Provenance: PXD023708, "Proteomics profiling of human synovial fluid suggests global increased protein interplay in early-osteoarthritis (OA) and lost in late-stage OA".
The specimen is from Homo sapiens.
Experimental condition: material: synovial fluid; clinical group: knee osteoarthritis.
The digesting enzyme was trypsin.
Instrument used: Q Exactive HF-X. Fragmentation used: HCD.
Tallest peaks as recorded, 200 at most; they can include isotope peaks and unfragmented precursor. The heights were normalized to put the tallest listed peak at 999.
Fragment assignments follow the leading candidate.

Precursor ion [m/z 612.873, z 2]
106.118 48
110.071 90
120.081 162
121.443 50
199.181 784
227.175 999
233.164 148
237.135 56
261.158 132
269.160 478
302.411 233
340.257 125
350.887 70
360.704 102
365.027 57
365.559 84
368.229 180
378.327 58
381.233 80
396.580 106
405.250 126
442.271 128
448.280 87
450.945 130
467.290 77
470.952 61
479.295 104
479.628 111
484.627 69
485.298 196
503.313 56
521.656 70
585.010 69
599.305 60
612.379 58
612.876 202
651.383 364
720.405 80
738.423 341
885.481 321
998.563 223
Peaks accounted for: {"110.071": "imm. H", "120.081": "imm. F", "199.181": "a2", "227.175": "b2", "233.164": "int(LF-CO)", "237.135": "int(VH)", "261.158": "int(LF)", "269.160": "y2", "340.257": "b3", "360.704": "y7-H2O^2", "368.229": "y3", "651.383": "y6", "720.405": "y7-H2O", "885.481": "y8", "998.563": "y9"}
Best match: LLLFSPSVVHL
Conf.: 99%
Modifications: none | Molecular formula: C60H97N13O14 | Monoisotopic mass: 1223.7278 Da | Cleavages seen: 5 of 10 | Neutral mass: 1223.731 Da | Residues whose order the peaks leave open: F4-S5, P6-V8, H10-L11